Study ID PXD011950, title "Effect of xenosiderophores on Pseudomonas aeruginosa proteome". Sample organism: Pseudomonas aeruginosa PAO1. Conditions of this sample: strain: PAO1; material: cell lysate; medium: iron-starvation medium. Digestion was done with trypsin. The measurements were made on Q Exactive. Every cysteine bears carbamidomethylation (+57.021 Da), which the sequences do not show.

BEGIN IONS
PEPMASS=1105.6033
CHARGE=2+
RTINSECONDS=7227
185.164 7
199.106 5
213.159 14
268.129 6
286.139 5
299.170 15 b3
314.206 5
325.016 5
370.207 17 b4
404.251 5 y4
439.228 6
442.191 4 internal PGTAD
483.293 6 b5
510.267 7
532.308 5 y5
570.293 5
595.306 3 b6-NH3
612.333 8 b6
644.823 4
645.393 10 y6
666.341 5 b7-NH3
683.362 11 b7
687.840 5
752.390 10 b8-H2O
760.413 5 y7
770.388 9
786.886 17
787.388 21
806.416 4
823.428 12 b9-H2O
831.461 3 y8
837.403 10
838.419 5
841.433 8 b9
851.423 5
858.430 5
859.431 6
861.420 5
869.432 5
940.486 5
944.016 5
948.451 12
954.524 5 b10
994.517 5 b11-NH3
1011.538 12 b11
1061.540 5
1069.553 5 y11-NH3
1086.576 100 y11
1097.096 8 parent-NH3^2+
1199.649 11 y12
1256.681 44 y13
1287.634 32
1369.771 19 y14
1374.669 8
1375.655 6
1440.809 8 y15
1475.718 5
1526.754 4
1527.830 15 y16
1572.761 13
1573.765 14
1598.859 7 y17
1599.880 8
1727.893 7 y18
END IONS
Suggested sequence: NALALEASALGLPGTADLQSVAK (near certain, 99%)
Mods: none; Chemical formula: C96H164N26O33; Share of listed intensity explained: 57%; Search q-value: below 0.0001; Protein: Pyocin protein (PA3866, Q9HXE0); Observed mass: 2209.192 Da; Order not shown by the fragments: N1-L3, P13-T15, S20-K23